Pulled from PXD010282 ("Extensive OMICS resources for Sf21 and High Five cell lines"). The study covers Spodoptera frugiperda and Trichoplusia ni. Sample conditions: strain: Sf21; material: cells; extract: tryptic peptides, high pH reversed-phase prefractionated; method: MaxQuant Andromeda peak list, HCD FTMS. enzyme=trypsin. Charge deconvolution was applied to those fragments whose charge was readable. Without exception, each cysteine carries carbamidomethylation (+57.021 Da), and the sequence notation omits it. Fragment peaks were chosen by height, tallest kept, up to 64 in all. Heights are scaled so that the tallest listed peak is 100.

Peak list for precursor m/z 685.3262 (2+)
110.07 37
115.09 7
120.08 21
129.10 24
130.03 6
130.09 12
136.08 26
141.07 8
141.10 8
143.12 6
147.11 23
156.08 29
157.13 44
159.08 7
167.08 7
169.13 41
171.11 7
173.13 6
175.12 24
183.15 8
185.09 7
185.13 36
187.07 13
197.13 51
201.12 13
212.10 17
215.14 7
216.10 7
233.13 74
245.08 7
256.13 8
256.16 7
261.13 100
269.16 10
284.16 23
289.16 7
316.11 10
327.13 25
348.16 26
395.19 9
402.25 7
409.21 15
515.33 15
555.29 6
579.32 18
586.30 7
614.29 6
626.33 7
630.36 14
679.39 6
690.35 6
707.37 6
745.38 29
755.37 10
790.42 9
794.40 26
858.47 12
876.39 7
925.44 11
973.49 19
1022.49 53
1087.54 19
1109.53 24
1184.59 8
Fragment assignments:
y1	147.11
y3	409.21
y5	579.32
y6	707.37
y7	794.40
y8	925.44
y9	1022.49
y10	1109.53
b2	261.13
b3	348.16
y1-H2O	129.10
y1-NH3	130.09
y6-NH3	690.35
b2-CH4SO	197.13
b3-CH4SO	284.16
a2	233.13
internal PMSQGL	614.29
imm. F	120.08
Matches:
- M(+15.99)LSPMSQGLFDK | firm
Mods: oxidation on M1
Formula: C59H96N14O19S2
Mass error: -2.9 ppm
Share of listed intensity explained: 45%
Backbone bonds with an ion: 8 of 11
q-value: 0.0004
Measured neutral mass: 1368.638 Da
Order not shown by the fragments: M1-L2, G8-L9, F10-D11